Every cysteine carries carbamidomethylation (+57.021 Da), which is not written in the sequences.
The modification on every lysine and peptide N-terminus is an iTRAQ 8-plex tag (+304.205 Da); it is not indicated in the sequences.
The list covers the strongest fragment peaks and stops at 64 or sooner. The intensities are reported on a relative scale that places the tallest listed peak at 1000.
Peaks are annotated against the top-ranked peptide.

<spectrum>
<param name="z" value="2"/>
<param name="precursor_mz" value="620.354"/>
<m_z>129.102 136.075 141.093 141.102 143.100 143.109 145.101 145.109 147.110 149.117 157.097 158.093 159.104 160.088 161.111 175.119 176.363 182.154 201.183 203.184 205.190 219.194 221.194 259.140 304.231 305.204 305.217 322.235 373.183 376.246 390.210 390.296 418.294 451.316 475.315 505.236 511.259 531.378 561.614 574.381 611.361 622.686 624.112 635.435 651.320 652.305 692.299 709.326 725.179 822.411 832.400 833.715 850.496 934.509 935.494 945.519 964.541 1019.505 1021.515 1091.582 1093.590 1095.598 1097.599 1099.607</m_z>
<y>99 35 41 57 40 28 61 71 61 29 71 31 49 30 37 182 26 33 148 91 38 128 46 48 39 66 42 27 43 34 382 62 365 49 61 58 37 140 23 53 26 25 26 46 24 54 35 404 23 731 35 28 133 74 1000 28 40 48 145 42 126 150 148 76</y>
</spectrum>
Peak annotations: {"175.119": "y1", "652.305": "y5", "709.326": "y6", "822.411": "y7", "418.294": "b1", "531.378": "b2", "158.093": "y1-17", "692.299": "y6-17", "136.075": "immonium Y", "305.217": "tag ion"}
Candidate: LIGYANER - 99%
PTMs: only the fixed ones | Chemical formula: C48[13C]7H90N15[15N]O16 | Explained intensity: 31% | Cleavages seen: 4 of 7 | Observed mass: 1238.693 Da | Order taken from the database: Y4-E7

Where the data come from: Sample: Phaeodactylum tricornutum. Sample details: material: cells; fraction: fraction 4. Spectra from LTQ Orbitrap Velos.